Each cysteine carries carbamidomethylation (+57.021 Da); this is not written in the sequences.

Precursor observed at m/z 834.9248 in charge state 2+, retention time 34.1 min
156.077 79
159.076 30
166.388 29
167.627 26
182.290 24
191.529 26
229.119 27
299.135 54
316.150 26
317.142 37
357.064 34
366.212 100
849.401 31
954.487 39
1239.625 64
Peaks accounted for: 366.212 (y3), 156.077 (y1), 1239.625 (y12), 299.135 (b4-H2O), 954.487 (y9), 317.142 (b4), 159.076 (b2), 229.119 (int ID), 316.150 (int SID)
Peptide candidates:
* TGASIDAVTESGLTPLH: probable
Mods: none; Formula: C71H117N19O27; Calculated monoisotopic mass: 1667.8366 Da; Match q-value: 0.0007; Specificity: one end was not made by the enzyme; Stretches of unproven order: T1-G2, A3-S4, D6-V8, T9-T14, P15-L16

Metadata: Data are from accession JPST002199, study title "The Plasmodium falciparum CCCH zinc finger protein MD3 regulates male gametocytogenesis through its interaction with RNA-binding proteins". Recorded for this sample: organism: Plasmodium falciparum. The peptides come from proteins digested with trypsin. Precursor fragmentation: HCD.